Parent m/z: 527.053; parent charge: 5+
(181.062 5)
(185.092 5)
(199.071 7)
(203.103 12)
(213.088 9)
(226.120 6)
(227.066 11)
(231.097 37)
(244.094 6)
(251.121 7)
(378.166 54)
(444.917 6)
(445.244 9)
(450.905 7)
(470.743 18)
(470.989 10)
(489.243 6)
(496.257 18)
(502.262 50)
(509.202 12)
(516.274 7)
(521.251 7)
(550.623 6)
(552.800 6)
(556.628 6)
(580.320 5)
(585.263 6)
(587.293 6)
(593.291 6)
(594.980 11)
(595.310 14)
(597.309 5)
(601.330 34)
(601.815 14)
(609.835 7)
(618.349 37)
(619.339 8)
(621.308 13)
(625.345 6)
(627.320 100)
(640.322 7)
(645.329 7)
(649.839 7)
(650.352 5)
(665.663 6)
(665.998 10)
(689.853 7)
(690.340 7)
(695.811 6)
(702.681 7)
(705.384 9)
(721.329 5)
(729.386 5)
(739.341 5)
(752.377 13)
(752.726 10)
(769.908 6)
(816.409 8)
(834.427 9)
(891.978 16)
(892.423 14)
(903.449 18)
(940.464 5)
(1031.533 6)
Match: TEFMQDPDEEHLKKSSQVPRTE, probability 99%
Modifications: none
Theoretical neutral mass: 2630.2282 Da
Explained intensity: 55%
Bonds covered: 17 of 21
From protein: PDZ and LIM domain protein 7 (PDLIM7, Q9NR12)
Protein's organism: Homo sapiens
Precursor neutral mass: 2630.229 Da
Residues whose order the peaks leave open: T1-E2, H11-L12, R20-E22
Identified fragments: 203.10 [y3²⁺] | 213.09 [b2-H2O] | 231.10 [b2] | 244.09 [internal QD] | 378.17 [b3] | 502.26 [y4] | 509.20 [b4] | 516.27 [y9²⁺] | 556.63 [y14³⁺] | 580.32 [y10²⁺] | 594.98 [y15³⁺] | 595.31 [y15³⁺ M+1] | 601.33 [y5] | 627.32 [y16³⁺] | 665.66 [y17³⁺] | 666.00 [y17³⁺ M+1] | 705.38 [y12²⁺] | 729.39 [y6] | 769.91 [y13²⁺] | 816.41 [y7] | 834.43 [y14²⁺] | 903.45 [y8] | 940.46 [y16²⁺] | 1031.53 [y9]

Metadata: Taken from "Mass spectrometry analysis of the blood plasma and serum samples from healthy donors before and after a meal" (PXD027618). Taxonomy: Homo sapiens. A protease was not used on the sample before the peptides were measured. The instrument was Q Exactive HF.